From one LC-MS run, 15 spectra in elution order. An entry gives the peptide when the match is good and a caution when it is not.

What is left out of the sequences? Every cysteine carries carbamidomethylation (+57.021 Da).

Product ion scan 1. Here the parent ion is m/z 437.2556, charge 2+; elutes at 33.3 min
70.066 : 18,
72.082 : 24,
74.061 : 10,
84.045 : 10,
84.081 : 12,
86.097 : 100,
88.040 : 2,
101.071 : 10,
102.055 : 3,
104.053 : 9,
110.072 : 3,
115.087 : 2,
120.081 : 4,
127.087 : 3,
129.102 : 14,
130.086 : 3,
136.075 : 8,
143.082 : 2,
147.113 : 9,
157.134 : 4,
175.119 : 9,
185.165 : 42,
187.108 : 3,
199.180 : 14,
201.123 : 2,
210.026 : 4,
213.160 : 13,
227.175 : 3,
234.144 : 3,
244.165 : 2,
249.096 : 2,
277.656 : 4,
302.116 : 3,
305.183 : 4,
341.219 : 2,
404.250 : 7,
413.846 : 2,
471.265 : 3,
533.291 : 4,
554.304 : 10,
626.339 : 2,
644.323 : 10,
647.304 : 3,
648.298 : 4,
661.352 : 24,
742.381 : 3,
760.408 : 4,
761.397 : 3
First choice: LVQEVASK (confidence 99%)
Peaks accounted for:
70.066 : 18 <?>,
72.082 : 24 <immonium V>,
74.061 : 10 <?>,
84.045 : 10 <immonium E-H2O>,
84.081 : 12 <immonium K-NH3>,
86.097 : 100 <immonium L/I>,
88.040 : 2 <?>,
101.071 : 10 <immonium Q>,
102.055 : 3 <immonium E>,
104.053 : 9 <?>,
110.072 : 3 <?>,
115.087 : 2 <?>,
120.081 : 4 <?>,
127.087 : 3 <?>,
129.102 : 14 <y1-H2O>,
130.086 : 3 <y1-NH3>,
136.075 : 8 <?>,
143.082 : 2 <?>,
147.113 : 9 <y1>,
157.134 : 4 <?>,
175.119 : 9 <?>,
185.165 : 42 <a2>,
187.108 : 3 <?>,
199.180 : 14 <?>,
201.123 : 2 <?>,
210.026 : 4 <?>,
213.160 : 13 <b2>,
227.175 : 3 <?>,
234.144 : 3 <y2>,
244.165 : 2 <?>,
249.096 : 2 <?>,
277.656 : 4 <?>,
302.116 : 3 <?>,
305.183 : 4 <y3>,
341.219 : 2 <b3>,
404.250 : 7 <y4>,
413.846 : 2 <?>,
471.265 : 3 <?>,
533.291 : 4 <y5>,
554.304 : 10 <?>,
626.339 : 2 <?>,
644.323 : 10 <y6-NH3>,
647.304 : 3 <?>,
648.298 : 4 <?>,
661.352 : 24 <y6>,
742.381 : 3 <?>,
760.408 : 4 <?>,
761.397 : 3 <?>

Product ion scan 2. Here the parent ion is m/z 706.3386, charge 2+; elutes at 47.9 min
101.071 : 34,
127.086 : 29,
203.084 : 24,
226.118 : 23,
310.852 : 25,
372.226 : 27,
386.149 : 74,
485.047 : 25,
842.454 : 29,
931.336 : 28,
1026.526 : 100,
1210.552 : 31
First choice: CPQPSPNQGALSR (confidence 60%)
Peaks accounted for:
101.071 : 34 <immonium Q>,
127.086 : 29 <?>,
203.084 : 24 <?>,
226.118 : 23 <internal PQ>,
310.852 : 25 <?>,
372.226 : 27 <?>,
386.149 : 74 <b3>,
485.047 : 25 <?>,
842.454 : 29 <y8>,
931.336 : 28 <?>,
1026.526 : 100 <y10>,
1210.552 : 31 <?>

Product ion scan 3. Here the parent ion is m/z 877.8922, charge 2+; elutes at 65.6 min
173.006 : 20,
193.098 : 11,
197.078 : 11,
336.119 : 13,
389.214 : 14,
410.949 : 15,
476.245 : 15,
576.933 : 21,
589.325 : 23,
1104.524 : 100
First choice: GYDTDVGESGGQLSGGQK (confidence 90%)
Peaks accounted for:
173.006 : 20 <?>,
193.098 : 11 <a2>,
197.078 : 11 <?>,
336.119 : 13 <b3>,
389.214 : 14 <y4>,
410.949 : 15 <?>,
476.245 : 15 <y5>,
576.933 : 21 <?>,
589.325 : 23 <y6>,
1104.524 : 100 <y12>

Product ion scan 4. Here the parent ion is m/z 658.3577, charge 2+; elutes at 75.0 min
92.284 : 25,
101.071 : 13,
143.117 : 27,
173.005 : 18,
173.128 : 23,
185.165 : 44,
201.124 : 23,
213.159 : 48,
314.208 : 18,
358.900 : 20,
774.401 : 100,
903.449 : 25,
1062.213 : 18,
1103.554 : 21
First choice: VLTVEPGEASSVK (confidence 90%)
Peaks accounted for:
92.284 : 25 <?>,
101.071 : 13 <?>,
143.117 : 27 <?>,
173.005 : 18 <?>,
173.128 : 23 <internal TV-CO>,
185.165 : 44 <a2>,
201.124 : 23 <internal TV>,
213.159 : 48 <b2>,
314.208 : 18 <b3>,
358.900 : 20 <?>,
774.401 : 100 <y8>,
903.449 : 25 <y9>,
1062.213 : 18 <?>,
1103.554 : 21 <y11>

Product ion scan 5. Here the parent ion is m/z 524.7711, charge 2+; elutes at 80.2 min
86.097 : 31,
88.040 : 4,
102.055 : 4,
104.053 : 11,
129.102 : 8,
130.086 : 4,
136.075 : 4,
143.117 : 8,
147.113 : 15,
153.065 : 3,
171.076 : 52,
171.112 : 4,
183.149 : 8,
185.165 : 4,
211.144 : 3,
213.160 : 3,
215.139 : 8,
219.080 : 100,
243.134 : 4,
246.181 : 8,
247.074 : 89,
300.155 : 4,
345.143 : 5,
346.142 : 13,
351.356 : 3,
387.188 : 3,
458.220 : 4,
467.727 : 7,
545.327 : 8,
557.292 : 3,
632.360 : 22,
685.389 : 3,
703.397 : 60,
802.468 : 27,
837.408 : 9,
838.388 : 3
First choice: DMVASGELVK (confidence 99%)
Peaks accounted for:
86.097 : 31 <immonium L/I>,
88.040 : 4 <a1>,
102.055 : 4 <immonium E>,
104.053 : 11 <immonium M>,
129.102 : 8 <y1-H2O>,
130.086 : 4 <y1-NH3>,
136.075 : 4 <?>,
143.117 : 8 <internal VA-CO>,
147.113 : 15 <y1>,
153.065 : 3 <?>,
171.076 : 52 <?>,
171.112 : 4 <internal VA>,
183.149 : 8 <?>,
185.165 : 4 <internal LV-CO>,
211.144 : 3 <?>,
213.160 : 3 <internal LV>,
215.139 : 8 <internal EL-CO>,
219.080 : 100 <a2>,
243.134 : 4 <internal EL>,
246.181 : 8 <y2>,
247.074 : 89 <b2>,
300.155 : 4 <internal GEL>,
345.143 : 5 <internal ASGE>,
346.142 : 13 <b3>,
351.356 : 3 <?>,
387.188 : 3 <internal SGEL>,
458.220 : 4 <?>,
467.727 : 7 <?>,
545.327 : 8 <y5>,
557.292 : 3 <?>,
632.360 : 22 <y6>,
685.389 : 3 <y7-H2O>,
703.397 : 60 <y7>,
802.468 : 27 <y8>,
837.408 : 9 <?>,
838.388 : 3 <?>

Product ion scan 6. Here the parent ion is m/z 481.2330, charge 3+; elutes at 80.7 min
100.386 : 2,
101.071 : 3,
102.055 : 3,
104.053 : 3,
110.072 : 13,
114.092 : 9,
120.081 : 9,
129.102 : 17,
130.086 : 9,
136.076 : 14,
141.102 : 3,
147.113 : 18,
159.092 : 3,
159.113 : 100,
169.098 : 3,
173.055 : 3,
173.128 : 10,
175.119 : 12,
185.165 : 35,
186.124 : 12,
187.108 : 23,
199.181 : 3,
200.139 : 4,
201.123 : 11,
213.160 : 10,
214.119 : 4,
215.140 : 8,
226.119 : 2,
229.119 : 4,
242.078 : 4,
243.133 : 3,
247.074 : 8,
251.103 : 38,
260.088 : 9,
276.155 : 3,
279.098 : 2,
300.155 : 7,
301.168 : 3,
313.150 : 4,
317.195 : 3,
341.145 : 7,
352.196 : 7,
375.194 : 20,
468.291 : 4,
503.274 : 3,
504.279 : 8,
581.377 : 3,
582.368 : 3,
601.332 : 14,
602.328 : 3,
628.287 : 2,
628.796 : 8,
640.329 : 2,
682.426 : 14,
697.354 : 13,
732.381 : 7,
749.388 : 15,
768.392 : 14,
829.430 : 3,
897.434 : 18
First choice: SVGDSVEAGHWAAR (confidence 99%)
Peaks accounted for:
100.386 : 2 <?>,
101.071 : 3 <?>,
102.055 : 3 <immonium E>,
104.053 : 3 <?>,
110.072 : 13 <immonium H>,
114.092 : 9 <?>,
120.081 : 9 <?>,
129.102 : 17 <?>,
130.086 : 9 <?>,
136.076 : 14 <?>,
141.102 : 3 <?>,
147.113 : 18 <?>,
159.092 : 3 <immonium W>,
159.113 : 100 <a2>,
169.098 : 3 <b2-H2O>,
173.055 : 3 <?>,
173.128 : 10 <?>,
175.119 : 12 <y1>,
185.165 : 35 <?>,
186.124 : 12 <?>,
187.108 : 23 <b2>,
199.181 : 3 <?>,
200.139 : 4 <?>,
201.123 : 11 <?>,
213.160 : 10 <?>,
214.119 : 4 <?>,
215.140 : 8 <?>,
226.119 : 2 <b3-H2O>,
229.119 : 4 <?>,
242.078 : 4 <internal GDS-H2O>,
243.133 : 3 <?>,
247.074 : 8 <?>,
251.103 : 38 <?>,
260.088 : 9 <internal GDS>,
276.155 : 3 <?>,
279.098 : 2 <?>,
300.155 : 7 <internal VEA>,
301.168 : 3 <?>,
313.150 : 4 <?>,
317.195 : 3 <y3>,
341.145 : 7 <b4-H2O>,
352.196 : 7 <?>,
375.194 : 20 <?>,
468.291 : 4 <?>,
503.274 : 3 <y4>,
504.279 : 8 <?>,
581.377 : 3 <?>,
582.368 : 3 <?>,
601.332 : 14 <?>,
602.328 : 3 <?>,
628.287 : 2 <?>,
628.796 : 8 <?>,
640.329 : 2 <y5>,
682.426 : 14 <?>,
697.354 : 13 <y6>,
732.381 : 7 <?>,
749.388 : 15 <?>,
768.392 : 14 <y7>,
829.430 : 3 <?>,
897.434 : 18 <y8>

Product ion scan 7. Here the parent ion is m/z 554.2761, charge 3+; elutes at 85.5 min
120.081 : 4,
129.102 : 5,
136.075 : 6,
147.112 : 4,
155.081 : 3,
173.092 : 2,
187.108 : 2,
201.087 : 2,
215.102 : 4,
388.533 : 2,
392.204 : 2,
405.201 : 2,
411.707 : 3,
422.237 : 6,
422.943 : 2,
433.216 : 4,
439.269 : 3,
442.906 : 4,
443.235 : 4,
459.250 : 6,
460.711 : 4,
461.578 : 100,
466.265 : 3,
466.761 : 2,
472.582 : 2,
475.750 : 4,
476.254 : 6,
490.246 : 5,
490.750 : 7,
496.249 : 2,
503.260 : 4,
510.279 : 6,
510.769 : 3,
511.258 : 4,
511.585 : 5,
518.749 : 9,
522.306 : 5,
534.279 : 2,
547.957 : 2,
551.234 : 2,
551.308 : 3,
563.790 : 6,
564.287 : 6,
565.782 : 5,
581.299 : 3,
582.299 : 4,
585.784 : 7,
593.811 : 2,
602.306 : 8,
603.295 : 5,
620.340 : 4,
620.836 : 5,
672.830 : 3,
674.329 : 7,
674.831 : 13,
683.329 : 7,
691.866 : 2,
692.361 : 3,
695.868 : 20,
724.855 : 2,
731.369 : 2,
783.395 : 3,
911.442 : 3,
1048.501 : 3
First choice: EALGEIHGAEESYKK (confidence 90%)
Peaks accounted for:
120.081 : 4 <?>,
129.102 : 5 <y1-H2O>,
136.075 : 6 <immonium Y>,
147.112 : 4 <y1>,
155.081 : 3 <?>,
173.092 : 2 <a2>,
187.108 : 2 <?>,
201.087 : 2 <b2>,
215.102 : 4 <?>,
388.533 : 2 <?>,
392.204 : 2 <y6^2+>,
405.201 : 2 <?>,
411.707 : 3 <?>,
422.237 : 6 <?>,
422.943 : 2 <?>,
433.216 : 4 <?>,
439.269 : 3 <?>,
442.906 : 4 <?>,
443.235 : 4 <?>,
459.250 : 6 <?>,
460.711 : 4 <?>,
461.578 : 100 <?>,
466.265 : 3 <?>,
466.761 : 2 <?>,
472.582 : 2 <?>,
475.750 : 4 <?>,
476.254 : 6 <?>,
490.246 : 5 <?>,
490.750 : 7 <?>,
496.249 : 2 <?>,
503.260 : 4 <?>,
510.279 : 6 <?>,
510.769 : 3 <?>,
511.258 : 4 <?>,
511.585 : 5 <?>,
518.749 : 9 <?>,
522.306 : 5 <?>,
534.279 : 2 <?>,
547.957 : 2 <?>,
551.234 : 2 <?>,
551.308 : 3 <?>,
563.790 : 6 <?>,
564.287 : 6 <?>,
565.782 : 5 <?>,
581.299 : 3 <y10^2+>,
582.299 : 4 <?>,
585.784 : 7 <?>,
593.811 : 2 <?>,
602.306 : 8 <?>,
603.295 : 5 <?>,
620.340 : 4 <?>,
620.836 : 5 <?>,
672.830 : 3 <?>,
674.329 : 7 <y12^2+>,
674.831 : 13 <?>,
683.329 : 7 <?>,
691.866 : 2 <?>,
692.361 : 3 <?>,
695.868 : 20 <?>,
724.855 : 2 <?>,
731.369 : 2 <?>,
783.395 : 3 <y6>,
911.442 : 3 <y8>,
1048.501 : 3 <y9>

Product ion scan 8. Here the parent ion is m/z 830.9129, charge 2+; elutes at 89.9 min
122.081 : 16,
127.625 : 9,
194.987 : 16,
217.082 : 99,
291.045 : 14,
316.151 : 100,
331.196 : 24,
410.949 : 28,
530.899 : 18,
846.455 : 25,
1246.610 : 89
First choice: SEVVGDEVAITTEPSK (confidence 90%)
Peaks accounted for:
122.081 : 16 <?>,
127.625 : 9 <?>,
194.987 : 16 <?>,
217.082 : 99 <b2>,
291.045 : 14 <?>,
316.151 : 100 <b3>,
331.196 : 24 <y3>,
410.949 : 28 <?>,
530.899 : 18 <?>,
846.455 : 25 <y8>,
1246.610 : 89 <y12>

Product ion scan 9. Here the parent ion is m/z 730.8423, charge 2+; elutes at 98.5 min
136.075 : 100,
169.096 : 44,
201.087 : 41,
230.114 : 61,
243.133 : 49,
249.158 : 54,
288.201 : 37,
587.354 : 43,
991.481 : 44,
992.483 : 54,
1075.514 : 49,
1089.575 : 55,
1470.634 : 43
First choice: AENAGNDAMGEIIR (confidence 90%)
Peaks accounted for:
136.075 : 100 <?>,
169.096 : 44 <?>,
201.087 : 41 <b2>,
230.114 : 61 <?>,
243.133 : 49 <?>,
249.158 : 54 <?>,
288.201 : 37 <y2>,
587.354 : 43 <y5>,
991.481 : 44 <?>,
992.483 : 54 <?>,
1075.514 : 49 <y10>,
1089.575 : 55 <?>,
1470.634 : 43 <?>

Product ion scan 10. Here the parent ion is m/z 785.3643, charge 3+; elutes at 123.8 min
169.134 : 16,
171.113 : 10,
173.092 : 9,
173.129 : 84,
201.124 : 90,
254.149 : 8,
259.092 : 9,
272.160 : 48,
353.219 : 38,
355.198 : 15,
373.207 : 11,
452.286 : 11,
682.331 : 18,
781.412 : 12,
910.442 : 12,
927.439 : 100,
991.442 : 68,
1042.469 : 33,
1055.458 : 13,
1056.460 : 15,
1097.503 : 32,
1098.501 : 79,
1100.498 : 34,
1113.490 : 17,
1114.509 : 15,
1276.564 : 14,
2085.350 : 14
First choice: SLATPVGTGMYYADPSEGHCLK (confidence 90%)
Peaks accounted for:
169.134 : 16 <?>,
171.113 : 10 <?>,
173.092 : 9 <internal AT>,
173.129 : 84 <a2>,
201.124 : 90 <b2>,
254.149 : 8 <b3-H2O>,
259.092 : 9 <?>,
272.160 : 48 <b3>,
353.219 : 38 <?>,
355.198 : 15 <b4-H2O>,
373.207 : 11 <b4>,
452.286 : 11 <?>,
682.331 : 18 <?>,
781.412 : 12 <?>,
910.442 : 12 <?>,
927.439 : 100 <y8>,
991.442 : 68 <y18^2+>,
1042.469 : 33 <y9>,
1055.458 : 13 <?>,
1056.460 : 15 <?>,
1097.503 : 32 <?>,
1098.501 : 79 <?>,
1100.498 : 34 <?>,
1113.490 : 17 <y10>,
1114.509 : 15 <?>,
1276.564 : 14 <y11>,
2085.350 : 14 <?>

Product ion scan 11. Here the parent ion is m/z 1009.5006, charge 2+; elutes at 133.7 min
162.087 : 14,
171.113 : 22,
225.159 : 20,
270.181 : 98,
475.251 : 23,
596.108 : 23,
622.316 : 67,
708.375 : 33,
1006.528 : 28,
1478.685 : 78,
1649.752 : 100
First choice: VAVVGGGPSGACAAEIFAQEK (confidence 90%)
Peaks accounted for:
162.087 : 14 <?>,
171.113 : 22 <b2>,
225.159 : 20 <?>,
270.181 : 98 <b3>,
475.251 : 23 <y4>,
596.108 : 23 <?>,
622.316 : 67 <y5>,
708.375 : 33 <?>,
1006.528 : 28 <y9>,
1478.685 : 78 <y14>,
1649.752 : 100 <y17>

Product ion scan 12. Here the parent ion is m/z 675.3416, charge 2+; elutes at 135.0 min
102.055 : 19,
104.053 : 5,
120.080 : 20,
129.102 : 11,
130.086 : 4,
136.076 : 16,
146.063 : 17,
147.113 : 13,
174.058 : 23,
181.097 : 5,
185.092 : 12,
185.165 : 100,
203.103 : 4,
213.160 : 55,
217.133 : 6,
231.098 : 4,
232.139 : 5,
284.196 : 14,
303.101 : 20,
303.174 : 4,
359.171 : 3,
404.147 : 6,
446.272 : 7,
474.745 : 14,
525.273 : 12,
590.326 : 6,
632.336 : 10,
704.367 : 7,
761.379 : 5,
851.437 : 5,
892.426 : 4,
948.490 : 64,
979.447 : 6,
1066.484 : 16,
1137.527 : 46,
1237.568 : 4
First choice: LVASSMEGEWLK (confidence 99%)
Peaks accounted for:
102.055 : 19 <immonium E>,
104.053 : 5 <immonium M>,
120.080 : 20 <?>,
129.102 : 11 <y1-H2O>,
130.086 : 4 <y1-NH3>,
136.076 : 16 <?>,
146.063 : 17 <?>,
147.113 : 13 <y1>,
174.058 : 23 <?>,
181.097 : 5 <?>,
185.092 : 12 <?>,
185.165 : 100 <a2>,
203.103 : 4 <?>,
213.160 : 55 <b2>,
217.133 : 6 <?>,
231.098 : 4 <?>,
232.139 : 5 <?>,
284.196 : 14 <b3>,
303.101 : 20 <?>,
303.174 : 4 <?>,
359.171 : 3 <?>,
404.147 : 6 <?>,
446.272 : 7 <y3>,
474.745 : 14 <?>,
525.273 : 12 <?>,
590.326 : 6 <?>,
632.336 : 10 <y5>,
704.367 : 7 <?>,
761.379 : 5 <y6>,
851.437 : 5 <?>,
892.426 : 4 <y7>,
948.490 : 64 <?>,
979.447 : 6 <y8>,
1066.484 : 16 <y9>,
1137.527 : 46 <y10>,
1237.568 : 4 <?>

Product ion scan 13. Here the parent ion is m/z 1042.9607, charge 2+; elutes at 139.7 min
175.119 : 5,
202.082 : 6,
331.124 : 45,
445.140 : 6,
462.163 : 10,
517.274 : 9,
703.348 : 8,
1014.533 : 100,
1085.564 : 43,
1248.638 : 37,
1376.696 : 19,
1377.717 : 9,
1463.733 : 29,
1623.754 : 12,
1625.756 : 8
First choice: SNEMCSQYAPITWQVDR (confidence 99%)
Peaks accounted for:
175.119 : 5 <y1>,
202.082 : 6 <b2>,
331.124 : 45 <b3>,
445.140 : 6 <b4-NH3>,
462.163 : 10 <b4>,
517.274 : 9 <y4>,
703.348 : 8 <y5>,
1014.533 : 100 <y8>,
1085.564 : 43 <y9>,
1248.638 : 37 <y10>,
1376.696 : 19 <y11>,
1377.717 : 9 <?>,
1463.733 : 29 <y12>,
1623.754 : 12 <y13>,
1625.756 : 8 <?>

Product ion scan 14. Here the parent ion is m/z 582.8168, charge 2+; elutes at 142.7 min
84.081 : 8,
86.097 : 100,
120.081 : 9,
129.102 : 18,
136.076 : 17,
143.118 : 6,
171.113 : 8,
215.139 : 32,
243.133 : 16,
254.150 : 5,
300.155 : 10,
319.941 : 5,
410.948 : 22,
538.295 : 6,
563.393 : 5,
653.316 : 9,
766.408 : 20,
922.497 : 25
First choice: IEGVLDYISR (confidence 99%)
Peaks accounted for:
84.081 : 8 <?>,
86.097 : 100 <immonium L/I>,
120.081 : 9 <?>,
129.102 : 18 <?>,
136.076 : 17 <immonium Y>,
143.118 : 6 <?>,
171.113 : 8 <?>,
215.139 : 32 <a2>,
243.133 : 16 <b2>,
254.150 : 5 <?>,
300.155 : 10 <b3>,
319.941 : 5 <?>,
410.948 : 22 <?>,
538.295 : 6 <y4>,
563.393 : 5 <?>,
653.316 : 9 <y5>,
766.408 : 20 <y6>,
922.497 : 25 <y8>

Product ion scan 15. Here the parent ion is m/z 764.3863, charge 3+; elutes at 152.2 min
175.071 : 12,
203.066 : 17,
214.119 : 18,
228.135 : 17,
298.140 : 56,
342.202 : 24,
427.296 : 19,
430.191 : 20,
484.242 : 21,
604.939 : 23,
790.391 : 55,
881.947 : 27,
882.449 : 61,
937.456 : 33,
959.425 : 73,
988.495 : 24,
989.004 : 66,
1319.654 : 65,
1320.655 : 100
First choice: DSINVESVKPDGIFGNTELEK (confidence 90%)
Peaks accounted for:
175.071 : 12 <a2>,
203.066 : 17 <b2>,
214.119 : 18 <internal NV>,
228.135 : 17 <internal IN>,
298.140 : 56 <b3-H2O>,
342.202 : 24 <?>,
427.296 : 19 <?>,
430.191 : 20 <b4>,
484.242 : 21 <?>,
604.939 : 23 <?>,
790.391 : 55 <y7>,
881.947 : 27 <y16^2+>,
882.449 : 61 <?>,
937.456 : 33 <y8>,
959.425 : 73 <?>,
988.495 : 24 <y18^2+>,
989.004 : 66 <?>,
1319.654 : 65 <y12>,
1320.655 : 100 <y12 isotope>

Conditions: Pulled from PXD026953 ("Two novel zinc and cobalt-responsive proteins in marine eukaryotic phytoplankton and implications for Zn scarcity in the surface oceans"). Experimental condition: organism: Thalassiosira pseudonana; strain: CCMP1335; material: whole cells; treatment: zinc added (no cobalt); time: log phase; medium: EDTA-buffered trace metal seawater medium. Digestion: trypsin. Which instrument? Q Exactive.